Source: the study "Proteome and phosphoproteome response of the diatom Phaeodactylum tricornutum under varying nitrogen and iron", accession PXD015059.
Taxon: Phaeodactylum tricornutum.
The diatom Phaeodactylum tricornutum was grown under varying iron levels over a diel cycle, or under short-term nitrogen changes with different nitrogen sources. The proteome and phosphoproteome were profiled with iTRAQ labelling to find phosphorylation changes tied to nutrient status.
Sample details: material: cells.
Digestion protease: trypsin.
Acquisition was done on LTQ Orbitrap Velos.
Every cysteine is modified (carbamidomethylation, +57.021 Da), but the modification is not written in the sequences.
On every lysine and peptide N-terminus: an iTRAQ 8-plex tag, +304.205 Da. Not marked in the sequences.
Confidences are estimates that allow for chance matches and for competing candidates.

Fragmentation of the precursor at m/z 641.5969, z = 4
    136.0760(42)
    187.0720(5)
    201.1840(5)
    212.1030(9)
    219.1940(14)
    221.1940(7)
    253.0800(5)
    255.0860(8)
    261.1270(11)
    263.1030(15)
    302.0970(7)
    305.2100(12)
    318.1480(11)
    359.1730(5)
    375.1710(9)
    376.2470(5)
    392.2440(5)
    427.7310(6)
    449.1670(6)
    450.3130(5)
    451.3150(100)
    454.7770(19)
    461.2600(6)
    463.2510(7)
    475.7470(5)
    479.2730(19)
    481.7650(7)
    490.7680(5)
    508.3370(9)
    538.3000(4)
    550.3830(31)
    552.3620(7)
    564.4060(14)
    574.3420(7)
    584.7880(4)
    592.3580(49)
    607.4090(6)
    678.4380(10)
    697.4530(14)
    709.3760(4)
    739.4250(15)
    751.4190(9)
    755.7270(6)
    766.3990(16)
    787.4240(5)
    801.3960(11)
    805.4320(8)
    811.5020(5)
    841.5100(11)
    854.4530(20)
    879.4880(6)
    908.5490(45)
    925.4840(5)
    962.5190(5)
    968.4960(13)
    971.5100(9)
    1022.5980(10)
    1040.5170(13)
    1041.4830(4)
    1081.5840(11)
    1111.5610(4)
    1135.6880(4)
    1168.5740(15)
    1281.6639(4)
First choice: SSIFDADAGIM[Oxidation]LNPNFVK
Estimated probability: 99%
Mods: oxidation on M11 | Chemical formula: C101[13C]14H183N27[15N]2O34S | Explained intensity: 62% | Cleavages seen: 17 of 17 | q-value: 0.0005 | From protein: Glyceraldehyde-3-phosphate dehydrogenase (GapC1, Q9M7R4) | Residues: 331-348 | Measured neutral mass: 2562.358 Da
Fragment matches:
| m/z | ion |
|---|---|
| 451.3150 | y1 |
| 550.3830 | y2 |
| 697.4530 | y3 |
| 811.5020 | y4 |
| 908.5490 | y5 |
| 454.7770 | y5++ |
| 1022.5980 | y6 |
| 1135.6880 | y7 |
| 392.2440 | b1 |
| 479.2730 | b2 |
| 592.3580 | b3 |
| 739.4250 | b4 |
| 854.4530 | b5 |
| 925.4840 | b6 |
| 1040.5170 | b7 |
| 1111.5610 | b8 |
| 1168.5740 | b9 |
| 1281.6639 | b10 |
| 461.2600 | b2-H2O |
| 574.3420 | b3-H2O |
| 187.0720 | int DA |
| 212.1030 | int NP |
| 261.1270 | int IM[Oxidation] |
| 263.1030 | int FD |
| 302.0970 | int DAD |
| 318.1480 | int GIM[Oxidation] |
| 359.1730 | int PNF |
| 375.1710 | int M[Oxidation]LN |
| 449.1670 | int FDAD |
| 305.2100 | intact tag |